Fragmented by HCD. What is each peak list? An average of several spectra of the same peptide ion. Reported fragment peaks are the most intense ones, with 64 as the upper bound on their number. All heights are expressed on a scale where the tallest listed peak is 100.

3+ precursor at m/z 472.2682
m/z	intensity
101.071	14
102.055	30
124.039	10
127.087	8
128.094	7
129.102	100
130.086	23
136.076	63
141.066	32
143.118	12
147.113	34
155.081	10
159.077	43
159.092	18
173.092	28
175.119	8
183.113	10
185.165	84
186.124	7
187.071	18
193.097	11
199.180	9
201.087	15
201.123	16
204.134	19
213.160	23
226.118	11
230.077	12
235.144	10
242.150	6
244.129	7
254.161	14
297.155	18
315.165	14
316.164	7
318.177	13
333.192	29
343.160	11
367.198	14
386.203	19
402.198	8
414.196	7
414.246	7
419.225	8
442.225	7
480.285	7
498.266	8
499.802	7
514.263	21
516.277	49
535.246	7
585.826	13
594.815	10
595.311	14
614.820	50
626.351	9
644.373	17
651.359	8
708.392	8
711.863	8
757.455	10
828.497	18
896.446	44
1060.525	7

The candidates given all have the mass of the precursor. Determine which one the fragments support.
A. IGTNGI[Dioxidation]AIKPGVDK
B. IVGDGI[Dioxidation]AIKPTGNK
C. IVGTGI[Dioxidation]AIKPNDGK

Choice B, IVGDGI[Dioxidation]AIKPTGNK. In terms of matched b and y ions, the counts are 4 for A, 10 for B and 6 for C.

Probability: 0.99
Ions assigned: 129.10: y1-H2O; 130.09: y1-NH3; 147.11: y1; 185.17: a2; 213.16: b2; 230.08: int. GDG; 244.13: y2-NH3; 318.18: y3; 367.20: b4-H2O; 402.20: y4-NH3; 419.23: y4; 442.23: b5; 498.27: y5-H2O; 516.28: y5; 644.37: y6; 651.36: y13^2+; 757.46: y7; 828.50: y8